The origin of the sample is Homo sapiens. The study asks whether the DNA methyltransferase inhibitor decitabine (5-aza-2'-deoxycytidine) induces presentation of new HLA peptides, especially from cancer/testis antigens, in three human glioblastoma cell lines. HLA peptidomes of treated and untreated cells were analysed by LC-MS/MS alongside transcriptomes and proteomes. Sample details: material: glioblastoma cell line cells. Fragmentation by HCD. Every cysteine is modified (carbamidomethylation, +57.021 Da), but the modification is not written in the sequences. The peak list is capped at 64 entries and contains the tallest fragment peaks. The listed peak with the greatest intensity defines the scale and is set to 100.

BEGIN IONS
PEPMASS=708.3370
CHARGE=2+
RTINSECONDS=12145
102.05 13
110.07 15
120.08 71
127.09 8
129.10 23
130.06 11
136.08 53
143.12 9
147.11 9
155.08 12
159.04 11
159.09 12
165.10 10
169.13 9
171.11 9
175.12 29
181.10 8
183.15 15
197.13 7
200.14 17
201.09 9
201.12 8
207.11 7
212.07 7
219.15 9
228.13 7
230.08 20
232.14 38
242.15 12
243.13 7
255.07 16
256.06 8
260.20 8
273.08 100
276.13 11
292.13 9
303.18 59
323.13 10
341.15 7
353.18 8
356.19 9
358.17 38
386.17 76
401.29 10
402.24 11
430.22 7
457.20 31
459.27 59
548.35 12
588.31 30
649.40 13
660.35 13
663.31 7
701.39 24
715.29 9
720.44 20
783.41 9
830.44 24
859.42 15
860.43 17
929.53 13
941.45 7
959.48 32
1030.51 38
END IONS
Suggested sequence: (carb)-DNLAEELEGVAGR
Certainty: 99%
Competing matches: none
Formula: C57H94N18O24 | Calculated monoisotopic mass: 1414.6688 Da | Precursor error: -6.6 ppm | Backbone bonds with an ion: 12 of 12 | Organism: Homo sapiens | Measured neutral mass: 1414.659 Da | Order not shown by the fragments: none
Identified fragments:
imm(E): 102.05
int(VA-CO): 143.12
b(1): 159.04
int(VA): 171.11
y(1): 175.12
int(NL-CO): 200.14
int(AE): 201.09
int(NL): 228.13
y(2): 232.14
int(EL): 243.13
b(2)-H2O: 255.07
b(2)-NH3: 256.06
b(2): 273.08
y(3): 303.18
a(3): 358.17
b(3): 386.17
y(4): 402.24
b(4): 457.20
y(5): 459.27
y(6): 588.31
y(7): 701.39
b(6): 715.29
y(8): 830.44
y(9): 959.48
y(10): 1030.51